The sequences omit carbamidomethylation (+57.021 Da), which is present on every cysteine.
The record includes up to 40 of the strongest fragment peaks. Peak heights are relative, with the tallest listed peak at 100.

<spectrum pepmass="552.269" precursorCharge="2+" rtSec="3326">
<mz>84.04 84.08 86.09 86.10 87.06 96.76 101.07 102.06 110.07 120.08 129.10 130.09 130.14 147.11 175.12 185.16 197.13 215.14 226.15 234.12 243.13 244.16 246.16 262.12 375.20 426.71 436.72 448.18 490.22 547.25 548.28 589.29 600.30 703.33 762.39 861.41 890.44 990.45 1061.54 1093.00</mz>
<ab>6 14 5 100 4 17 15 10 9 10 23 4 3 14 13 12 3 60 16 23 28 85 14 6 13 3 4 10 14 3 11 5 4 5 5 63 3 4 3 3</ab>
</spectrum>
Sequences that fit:
  LEGTNVDEAR | very high, 99%
Modified residues: none
Molecular formula: C44H74N14O19
Matched intensity: 52%
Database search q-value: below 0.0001
Source protein: Succinate--CoA ligase [GDP-forming] subunit beta, mitochondrial (TRIADDRAFT_55336, B3RUL6)
Observed mass: 1102.523 Da
Order not fixed by the main ion series: G3-T4
Fragment annotation: [(86.10, "imm(L/I)"), (861.41, "y8+"), (215.14, "a2+"), (243.13, "b2+"), (246.16, "y2+"), (490.22, "y4+"), (375.20, "y3+"), (175.12, "y1+"), (102.06, "imm(E)"), (84.04, "imm(E-H2O)"), (589.29, "y5+"), (703.33, "y6+"), (990.45, "y9+"), (87.06, "imm(N)")]

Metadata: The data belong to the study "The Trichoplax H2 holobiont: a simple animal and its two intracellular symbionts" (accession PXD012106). Sample organism: Trichoplax sp. H2. Experimental condition: material: whole animals. Proteins were proteolysed with trypsin. Acquired on Q Exactive with HCD.